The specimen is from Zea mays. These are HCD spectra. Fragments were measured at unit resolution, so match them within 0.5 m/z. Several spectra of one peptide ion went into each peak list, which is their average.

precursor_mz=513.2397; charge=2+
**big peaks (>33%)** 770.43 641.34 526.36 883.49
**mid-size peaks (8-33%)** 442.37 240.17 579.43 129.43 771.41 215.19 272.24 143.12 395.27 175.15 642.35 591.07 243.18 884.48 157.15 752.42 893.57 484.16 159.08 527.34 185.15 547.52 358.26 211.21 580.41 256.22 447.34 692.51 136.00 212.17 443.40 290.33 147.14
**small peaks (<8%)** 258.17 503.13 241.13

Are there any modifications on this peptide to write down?
No.

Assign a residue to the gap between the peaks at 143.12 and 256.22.
The gap is 113.10, which matches leucine or isoleucine (L/I), residue mass 113.08.

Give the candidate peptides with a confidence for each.
1) AALEDMGYR, probability 99%

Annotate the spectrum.
136.00 Imm-Y | 143.12 b2 | 157.15 y1-H2O | 175.15 y1 | 256.22 b3 | 395.27 y3 | 442.37 y7^2 | 526.36 y4 | 527.34 y4 M+1 | 641.34 y5 | 642.35 y5 M+1 | 770.43 y6 | 771.41 y6 M+1 | 883.49 y7 | 884.48 y7 M+1

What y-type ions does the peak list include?
y1, y3, y4, y5, y6 and y7.

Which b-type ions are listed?
b2 and b3.

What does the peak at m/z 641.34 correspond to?
The identity of the m/z 641.34 peak is y5: the last 5 residues (DMGYR), charge 1+.